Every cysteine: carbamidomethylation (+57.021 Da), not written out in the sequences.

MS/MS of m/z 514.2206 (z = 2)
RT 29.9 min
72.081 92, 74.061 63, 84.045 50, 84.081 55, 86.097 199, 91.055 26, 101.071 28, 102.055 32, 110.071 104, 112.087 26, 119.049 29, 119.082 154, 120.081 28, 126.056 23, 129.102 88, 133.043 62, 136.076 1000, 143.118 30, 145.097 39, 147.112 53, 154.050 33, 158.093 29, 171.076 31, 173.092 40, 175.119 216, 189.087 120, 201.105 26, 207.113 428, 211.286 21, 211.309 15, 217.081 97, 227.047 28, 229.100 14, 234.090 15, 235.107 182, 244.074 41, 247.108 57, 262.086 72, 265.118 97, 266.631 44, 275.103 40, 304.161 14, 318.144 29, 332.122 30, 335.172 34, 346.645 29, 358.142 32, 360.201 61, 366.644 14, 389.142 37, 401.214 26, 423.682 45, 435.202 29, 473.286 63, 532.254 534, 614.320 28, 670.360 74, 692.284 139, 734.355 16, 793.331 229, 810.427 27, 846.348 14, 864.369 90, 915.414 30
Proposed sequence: YATCPMER [high]
Calculated monoisotopic mass: 1026.4263 Da; Precursor mass error: +0.3 ppm; Share of listed intensity explained: 65%; Bonds covered: 7 of 7; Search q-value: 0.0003; Neutral mass: 1026.427 Da
Peaks accounted for: 136.076 is immonium Y, 532.254 is y4, 207.113 is a2, 793.331 is y6, 175.119 is y1, 235.107 is b2, 692.284 is y5, 864.369 is y7, 262.086 is internal TC, 74.061 is immonium T, 133.043 is immonium C(cam), 84.045 is immonium E-H2O, 423.682 is y7-H2O²⁺, 266.631 is y4²⁺, 244.074 is internal TC-H2O, 173.092 is internal AT, 145.097 is internal AT-CO, 102.055 is immonium E, 358.142 is internal PME, 346.645 is y5²⁺, 435.202 is y3, 318.144 is b3-H2O, 158.093 is y1-NH3, 201.105 is internal PM-CO, 112.087 is immonium R-NH3, 234.090 is internal TC-CO, 304.161 is y2, 229.100 is internal PM

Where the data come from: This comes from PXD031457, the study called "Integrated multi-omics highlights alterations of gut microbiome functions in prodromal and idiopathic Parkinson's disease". Proteolytic enzyme: trypsin. Data acquired on Q Exactive HF.